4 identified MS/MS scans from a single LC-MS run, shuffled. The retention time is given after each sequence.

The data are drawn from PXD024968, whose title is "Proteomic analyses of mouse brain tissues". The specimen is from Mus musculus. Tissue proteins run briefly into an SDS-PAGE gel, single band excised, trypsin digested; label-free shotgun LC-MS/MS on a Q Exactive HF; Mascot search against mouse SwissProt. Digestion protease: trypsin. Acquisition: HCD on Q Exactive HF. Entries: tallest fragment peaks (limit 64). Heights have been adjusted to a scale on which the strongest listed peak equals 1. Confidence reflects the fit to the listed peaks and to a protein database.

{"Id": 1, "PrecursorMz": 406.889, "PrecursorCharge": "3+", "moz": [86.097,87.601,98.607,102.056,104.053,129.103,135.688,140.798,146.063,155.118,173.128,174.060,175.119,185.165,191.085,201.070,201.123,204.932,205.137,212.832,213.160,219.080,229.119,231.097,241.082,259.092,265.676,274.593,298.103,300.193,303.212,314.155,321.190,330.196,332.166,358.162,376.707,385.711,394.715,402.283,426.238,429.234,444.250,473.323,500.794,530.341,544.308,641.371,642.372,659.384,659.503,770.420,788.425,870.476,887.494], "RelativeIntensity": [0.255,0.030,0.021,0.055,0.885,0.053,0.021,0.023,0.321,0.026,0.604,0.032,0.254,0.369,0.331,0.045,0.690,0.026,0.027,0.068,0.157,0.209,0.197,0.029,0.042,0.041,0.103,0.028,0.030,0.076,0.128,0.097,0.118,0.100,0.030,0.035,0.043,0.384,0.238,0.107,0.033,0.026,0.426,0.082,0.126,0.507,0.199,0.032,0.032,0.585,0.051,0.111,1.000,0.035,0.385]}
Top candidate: MSLVEEGAVKR
Confidence: 99%
Ions assigned:
* 175.119 = y1
* 303.212 = y2
* 402.283 = y3
* 473.323 = y4
* 530.341 = y5
* 265.676 = y5++
* 659.384 = y6
* 330.196 = y6++
* 788.425 = y7
* 394.715 = y7++
* 887.494 = y8
* 444.250 = y8++
* 500.794 = y9++
* 544.308 = y10++
* 219.080 = b2
* 332.166 = b3
* 641.371 = y6-H2O
* 321.190 = y6-H2O++
* 770.420 = y7-H2O
* 385.711 = y7-H2O++
* 870.476 = y8-NH3
* 201.070 = b2-H2O
* 314.155 = b3-H2O
* 191.085 = a2
* 173.128 = internal SL-CO
* 185.165 = internal LV-CO
* 201.123 = internal SL
* 213.160 = internal LV
* 229.119 = internal VE
* 231.097 = internal EE-CO
* 241.082 = internal EE-H2O
* 259.092 = internal EE
* 300.193 = internal SLV
* 358.162 = internal VEE
* 429.234 = internal SLVE
* 86.097 = imm. L/I
* 102.056 = imm. E
* 104.053 = imm. M
Eluted at 28.0 min

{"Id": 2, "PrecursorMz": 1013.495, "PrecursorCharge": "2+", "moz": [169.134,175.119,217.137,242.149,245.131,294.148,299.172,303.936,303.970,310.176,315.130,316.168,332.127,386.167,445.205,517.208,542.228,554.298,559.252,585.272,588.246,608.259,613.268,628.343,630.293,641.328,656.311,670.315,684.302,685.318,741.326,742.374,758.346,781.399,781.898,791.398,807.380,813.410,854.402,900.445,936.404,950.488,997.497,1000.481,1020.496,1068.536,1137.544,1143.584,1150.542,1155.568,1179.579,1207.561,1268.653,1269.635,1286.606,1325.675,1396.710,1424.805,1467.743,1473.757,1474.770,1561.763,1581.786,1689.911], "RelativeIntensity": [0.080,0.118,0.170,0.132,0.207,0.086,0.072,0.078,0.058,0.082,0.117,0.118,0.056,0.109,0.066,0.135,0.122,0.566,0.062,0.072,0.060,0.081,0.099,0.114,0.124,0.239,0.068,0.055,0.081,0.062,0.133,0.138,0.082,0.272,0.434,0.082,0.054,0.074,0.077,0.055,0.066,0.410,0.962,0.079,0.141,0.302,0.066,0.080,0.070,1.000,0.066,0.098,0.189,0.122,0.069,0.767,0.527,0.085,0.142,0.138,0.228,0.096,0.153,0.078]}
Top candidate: IMAENAAGISAPSATSPFYK
Confidence: 90%
Ions assigned:
* 310.176 = y2
* 554.298 = y4
* 641.328 = y5
* 742.374 = y6
* 813.410 = y7
* 900.445 = y8
* 997.497 = y9
* 1068.536 = y10
* 1155.568 = y11
* 1268.653 = y12
* 1325.675 = y13
* 1396.710 = y14
* 1467.743 = y15
* 1581.786 = y16
* 791.398 = y16++
* 245.131 = b2
* 316.168 = b3
* 445.205 = b4
* 559.252 = b5
* 630.293 = b6
* 758.346 = b8
* 1137.544 = y11-H2O
* 542.228 = b5-NH3
* 613.268 = b6-NH3
* 684.302 = b7-NH3
* 741.326 = b8-NH3
* 854.402 = b9-NH3
* 217.137 = a2
* 242.149 = internal AGI
* 315.130 = internal AEN
* 332.127 = internal MAE
* 386.167 = internal AENA
Eluted at 60.1 min

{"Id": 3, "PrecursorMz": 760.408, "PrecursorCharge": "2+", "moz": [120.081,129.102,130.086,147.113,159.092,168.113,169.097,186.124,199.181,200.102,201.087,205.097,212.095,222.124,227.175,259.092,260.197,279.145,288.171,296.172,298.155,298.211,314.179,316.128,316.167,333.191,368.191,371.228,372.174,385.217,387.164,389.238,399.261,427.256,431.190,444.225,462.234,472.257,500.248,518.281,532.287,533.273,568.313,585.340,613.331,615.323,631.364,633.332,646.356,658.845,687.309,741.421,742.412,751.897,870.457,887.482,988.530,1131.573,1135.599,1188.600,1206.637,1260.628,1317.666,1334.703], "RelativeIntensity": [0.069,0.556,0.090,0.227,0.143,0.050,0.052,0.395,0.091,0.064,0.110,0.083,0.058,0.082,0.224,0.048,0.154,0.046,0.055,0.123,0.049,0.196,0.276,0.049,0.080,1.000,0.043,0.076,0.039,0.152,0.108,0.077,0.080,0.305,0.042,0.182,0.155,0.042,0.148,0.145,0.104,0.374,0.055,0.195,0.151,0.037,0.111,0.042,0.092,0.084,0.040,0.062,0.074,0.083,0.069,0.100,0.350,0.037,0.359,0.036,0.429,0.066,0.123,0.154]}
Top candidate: GKQAFTQQIEELK
Confidence: 99%
Ions assigned:
* 147.113 = y1
* 260.197 = y2
* 389.238 = y3
* 518.281 = y4
* 631.364 = y5
* 887.482 = y7
* 988.530 = y8
* 1135.599 = y9
* 1206.637 = y10
* 1334.703 = y11
* 186.124 = b2
* 314.179 = b3
* 385.217 = b4
* 532.287 = b5
* 633.332 = b6
* 1131.573 = b10
* 1260.628 = b11
* 129.102 = y1-H2O
* 130.086 = y1-NH3
* 371.228 = y3-H2O
* 741.421 = y6-H2O
* 870.457 = y7-NH3
* 1317.666 = y11-NH3
* 658.845 = y11-H2O++
* 168.113 = b2-H2O
* 169.097 = b2-NH3
* 296.172 = b3-H2O
* 368.191 = b4-NH3
* 615.323 = b6-H2O
* 751.897 = parent-NH3++
* 200.102 = internal QA
* 259.092 = internal EE
* 372.174 = internal IEE
* 120.081 = imm. F
Eluted at 38.2 min

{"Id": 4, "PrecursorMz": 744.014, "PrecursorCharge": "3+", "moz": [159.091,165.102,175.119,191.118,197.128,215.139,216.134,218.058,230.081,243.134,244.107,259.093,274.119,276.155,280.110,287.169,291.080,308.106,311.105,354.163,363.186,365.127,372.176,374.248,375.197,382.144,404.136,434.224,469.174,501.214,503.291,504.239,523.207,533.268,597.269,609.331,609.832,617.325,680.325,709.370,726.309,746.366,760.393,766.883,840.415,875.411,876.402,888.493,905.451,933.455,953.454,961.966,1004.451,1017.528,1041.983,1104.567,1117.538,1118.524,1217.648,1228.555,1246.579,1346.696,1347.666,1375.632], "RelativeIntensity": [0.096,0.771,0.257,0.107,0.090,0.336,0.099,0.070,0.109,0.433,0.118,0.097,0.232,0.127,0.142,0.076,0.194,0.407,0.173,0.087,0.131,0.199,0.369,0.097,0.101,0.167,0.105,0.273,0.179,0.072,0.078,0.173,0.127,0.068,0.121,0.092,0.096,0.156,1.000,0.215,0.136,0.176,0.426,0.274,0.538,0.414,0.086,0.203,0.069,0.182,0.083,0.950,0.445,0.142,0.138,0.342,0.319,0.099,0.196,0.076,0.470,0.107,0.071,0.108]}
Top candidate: FC(cam)GWFDAELSEKGAEEAKR
Confidence: 99%
Ions assigned:
* 175.119 = y1
* 374.248 = y3
* 503.291 = y4
* 760.393 = y7
* 888.493 = y8
* 1017.528 = y9
* 1104.567 = y10
* 1217.648 = y11
* 609.331 = y11++
* 1346.696 = y12
* 709.370 = y13++
* 766.883 = y14++
* 840.415 = y15++
* 933.455 = y16++
* 961.966 = y17++
* 1041.983 = y18++
* 308.106 = b2
* 365.127 = b3
* 953.454 = y17-NH3++
* 280.110 = a2
* 404.136 = internal C(cam)GW
* 159.091 = imm. W
* 609.832 = y11++ M+1
Likely interfering peptide: IEELEEEIEAER (2+, m/z 744.86): b2 243.134, b3 372.176, y3 375.197, y4 504.239, y5 617.325, y6 746.366, y7 875.411, y8 1004.451, y9 1117.538, y10 1246.579
Eluted at 51.5 min